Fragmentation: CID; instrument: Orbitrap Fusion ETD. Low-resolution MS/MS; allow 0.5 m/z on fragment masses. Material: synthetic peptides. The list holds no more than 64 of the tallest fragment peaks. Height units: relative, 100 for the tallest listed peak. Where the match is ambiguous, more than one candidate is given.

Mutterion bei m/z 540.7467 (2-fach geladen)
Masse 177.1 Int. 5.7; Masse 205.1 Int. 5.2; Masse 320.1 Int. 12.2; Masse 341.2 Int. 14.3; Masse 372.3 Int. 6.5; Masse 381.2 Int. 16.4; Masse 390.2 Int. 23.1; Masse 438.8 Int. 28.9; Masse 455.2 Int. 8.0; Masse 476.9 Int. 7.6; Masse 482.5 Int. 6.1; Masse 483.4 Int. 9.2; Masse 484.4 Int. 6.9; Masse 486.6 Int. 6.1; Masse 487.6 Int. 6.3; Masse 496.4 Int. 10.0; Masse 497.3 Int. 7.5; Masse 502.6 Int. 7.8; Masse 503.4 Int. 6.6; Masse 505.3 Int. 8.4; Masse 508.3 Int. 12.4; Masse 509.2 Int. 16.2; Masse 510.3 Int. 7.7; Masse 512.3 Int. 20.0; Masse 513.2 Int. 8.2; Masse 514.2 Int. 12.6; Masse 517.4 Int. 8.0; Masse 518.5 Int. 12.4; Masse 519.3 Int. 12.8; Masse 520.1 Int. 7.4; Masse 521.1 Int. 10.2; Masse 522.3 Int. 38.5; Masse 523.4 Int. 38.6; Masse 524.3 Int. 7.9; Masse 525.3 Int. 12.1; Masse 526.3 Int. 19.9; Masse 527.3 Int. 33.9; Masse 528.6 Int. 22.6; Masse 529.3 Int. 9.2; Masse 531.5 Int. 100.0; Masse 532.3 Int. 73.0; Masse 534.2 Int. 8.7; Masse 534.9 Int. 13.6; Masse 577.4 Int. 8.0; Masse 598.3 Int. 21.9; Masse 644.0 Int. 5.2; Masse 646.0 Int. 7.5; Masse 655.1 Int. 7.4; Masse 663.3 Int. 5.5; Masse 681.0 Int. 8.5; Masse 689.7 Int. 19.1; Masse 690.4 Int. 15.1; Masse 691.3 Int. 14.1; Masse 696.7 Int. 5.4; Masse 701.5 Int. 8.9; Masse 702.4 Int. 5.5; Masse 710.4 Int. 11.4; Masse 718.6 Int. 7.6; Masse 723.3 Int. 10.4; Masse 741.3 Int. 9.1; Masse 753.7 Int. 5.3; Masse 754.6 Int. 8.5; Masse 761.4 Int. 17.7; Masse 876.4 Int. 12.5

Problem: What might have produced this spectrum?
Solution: GFDYAHSQR (high)

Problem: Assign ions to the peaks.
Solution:
  177.1 a2
  205.1 b2
  320.1 b3
  381.2 y6++
  390.2 y3
  438.8 y7++
  455.2 a4
  509.2 y4-H2O
  512.3 y8++
  527.3 y4
  531.5 parent-H2O++
  598.3 y5
  663.3 a6
  761.4 y6
  876.4 y7

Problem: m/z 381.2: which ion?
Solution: mz=381.2; ion=y6++; description=the last 6 residues (YAHSQR), charge 2+

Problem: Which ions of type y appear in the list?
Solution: y3, y4, y5, y6, y7 and y8.

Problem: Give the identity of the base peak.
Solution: m/z 531.5, ion parent-H2O++, the whole peptide after loss of water.